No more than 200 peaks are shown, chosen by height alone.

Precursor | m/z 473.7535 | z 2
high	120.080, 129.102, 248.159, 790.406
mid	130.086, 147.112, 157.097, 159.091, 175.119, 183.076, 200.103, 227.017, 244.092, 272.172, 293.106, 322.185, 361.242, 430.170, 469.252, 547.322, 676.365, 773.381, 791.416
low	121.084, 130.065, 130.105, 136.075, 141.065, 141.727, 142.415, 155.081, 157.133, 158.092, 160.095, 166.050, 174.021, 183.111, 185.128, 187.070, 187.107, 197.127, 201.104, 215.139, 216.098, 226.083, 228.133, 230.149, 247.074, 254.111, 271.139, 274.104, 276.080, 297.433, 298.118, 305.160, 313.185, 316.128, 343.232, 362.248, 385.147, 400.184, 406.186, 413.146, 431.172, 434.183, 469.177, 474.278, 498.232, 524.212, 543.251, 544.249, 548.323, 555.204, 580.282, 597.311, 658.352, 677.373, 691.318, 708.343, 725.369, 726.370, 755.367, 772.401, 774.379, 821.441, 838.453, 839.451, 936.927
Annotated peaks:
147.112	y1 +K
248.159	y2 +T
361.242	y3 +L
547.322	y4 +W
676.365	y5 +E
790.406	y6 +N
157.097	b1 +[Carbamyl]-I
271.139	b2 +N
400.184	b3 +E
130.086	y1-NH3
230.149	y2-H2O
343.232	y3-H2O
658.352	y5-H2O
772.401	y6-H2O
773.381	y6-NH3
254.111	b2-NH3
129.102	a1
197.127	LT-H2O internal
215.139	LT internal
216.098	NE-CO internal
226.083	NE-H2O internal
244.092	NE internal
298.118	EW-H2O internal
316.128	EW internal
430.170	NEW internal
543.251	NEWL internal
159.091	Imm-W
130.105	a1 13C
160.095	Imm-W 13C
362.248	y3 13C
431.172	NEW internal 13C
548.323	y4 13C
677.373	y5 13C
774.379	y6-NH3 13C
791.416	y6 13C
Sequence: [Carbamyl]-INEWLTK [0.85]
Explained intensity: 61%
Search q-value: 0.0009
Protein: Caldesmon (CALD1, Q05682)
Species: Homo sapiens
Measured neutral mass: 945.492 Da

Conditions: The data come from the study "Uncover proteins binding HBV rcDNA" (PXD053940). The material is from Homo sapiens. Conditions of this sample: strain: HepG2-NTCP-K7; material: cell extract; time: 5 min; extract: streptavidin bead pull-down, urea elution. Proteins were cut into peptides with trypsin. Spectra were recorded on Orbitrap Exploris 480 using HCD fragmentation.